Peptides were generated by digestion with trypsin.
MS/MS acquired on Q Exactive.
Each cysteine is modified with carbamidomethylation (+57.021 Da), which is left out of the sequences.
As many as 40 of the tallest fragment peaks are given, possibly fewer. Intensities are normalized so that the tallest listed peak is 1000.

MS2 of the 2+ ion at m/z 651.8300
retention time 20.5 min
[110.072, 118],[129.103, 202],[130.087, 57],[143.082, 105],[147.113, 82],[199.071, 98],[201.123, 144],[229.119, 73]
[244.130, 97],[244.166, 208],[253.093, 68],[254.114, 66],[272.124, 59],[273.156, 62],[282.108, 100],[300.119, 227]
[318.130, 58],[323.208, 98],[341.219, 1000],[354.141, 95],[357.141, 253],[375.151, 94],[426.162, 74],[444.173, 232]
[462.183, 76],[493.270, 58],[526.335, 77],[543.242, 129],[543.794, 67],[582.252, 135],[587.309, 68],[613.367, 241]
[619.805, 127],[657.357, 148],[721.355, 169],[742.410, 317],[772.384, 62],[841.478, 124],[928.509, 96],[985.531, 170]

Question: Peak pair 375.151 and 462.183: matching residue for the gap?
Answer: It works out to 87.032, which fits serine (S) (residue mass 87.032).

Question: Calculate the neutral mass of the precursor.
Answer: 1301.645 Da; that is (m/z − 1.00728) times 2.

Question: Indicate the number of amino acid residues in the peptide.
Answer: The peptide has 13 residues.

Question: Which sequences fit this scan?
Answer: [Acetyl]-SSTGSVESGKPPK (confidence 0.99)

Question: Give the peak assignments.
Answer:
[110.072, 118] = n/a,[129.103, 202] = y1-18,[130.087, 57] = y1-17,[143.082, 105] = n/a,[147.113, 82] = y1,[199.071, 98] = b2-18,[201.123, 144] = int VE-28,[229.119, 73] = int VE
[244.130, 97] = int GSV,[244.166, 208] = y2,[253.093, 68] = n/a,[254.114, 66] = n/a,[272.124, 59] = n/a,[273.156, 62] = int SGK,[282.108, 100] = n/a,[300.119, 227] = b3-18
[318.130, 58] = b3,[323.208, 98] = y3-18,[341.219, 1000] = y3,[354.141, 95] = n/a,[357.141, 253] = b4-18,[375.151, 94] = b4,[426.162, 74] = n/a,[444.173, 232] = b5-18
[462.183, 76] = b5,[493.270, 58] = y10^2,[526.335, 77] = y5,[543.242, 129] = b6-18,[543.794, 67] = y11^2,[582.252, 135] = n/a,[587.309, 68] = y12^2,[613.367, 241] = y6
[619.805, 127] = n/a,[657.357, 148] = n/a,[721.355, 169] = n/a,[742.410, 317] = y7,[772.384, 62] = n/a,[841.478, 124] = y8,[928.509, 96] = y9,[985.531, 170] = y10

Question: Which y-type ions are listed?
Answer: y1, y2, y3, y5, y6, y7, y8, y9, y10, y11 and y12.

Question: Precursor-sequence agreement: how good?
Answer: The deviation from the calculated m/z of 651.8304 is -0.7 ppm.

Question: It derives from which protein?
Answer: Dynactin subunit 1 (DCTN1, A0A671VPS1), residues 2 to 14.

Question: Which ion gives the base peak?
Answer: m/z 341.219 = y3; the last 3 residues (PPK), charge 1+.